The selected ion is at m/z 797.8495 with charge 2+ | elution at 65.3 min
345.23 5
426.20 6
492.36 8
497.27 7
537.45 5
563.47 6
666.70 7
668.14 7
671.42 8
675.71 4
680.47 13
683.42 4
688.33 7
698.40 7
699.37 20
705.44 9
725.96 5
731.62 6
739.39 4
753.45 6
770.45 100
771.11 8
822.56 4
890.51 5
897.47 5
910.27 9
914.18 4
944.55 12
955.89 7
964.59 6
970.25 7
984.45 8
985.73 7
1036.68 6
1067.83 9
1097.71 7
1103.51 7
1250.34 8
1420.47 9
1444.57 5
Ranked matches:
1. (fo)-QDAC(cam)QGDSGGVFAVR	uncertain, 40%
Neutral mass: 1593.684 Da
Marked peaks: y3 345.23, y4 492.36, b6-17 671.42, b6 688.33, y7 705.44, y10 964.59, b11 1103.51, b12 1250.34, b14 1420.47

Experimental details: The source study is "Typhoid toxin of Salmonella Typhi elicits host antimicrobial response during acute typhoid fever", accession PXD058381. organism=Homo sapiens. Recorded for this sample: material: blood plasma, immunodepleted of 14 abundant proteins. Proteins were digested with trypsin. Instrument: LTQ Orbitrap Elite, CID. Fragment tolerance: 0.5 m/z.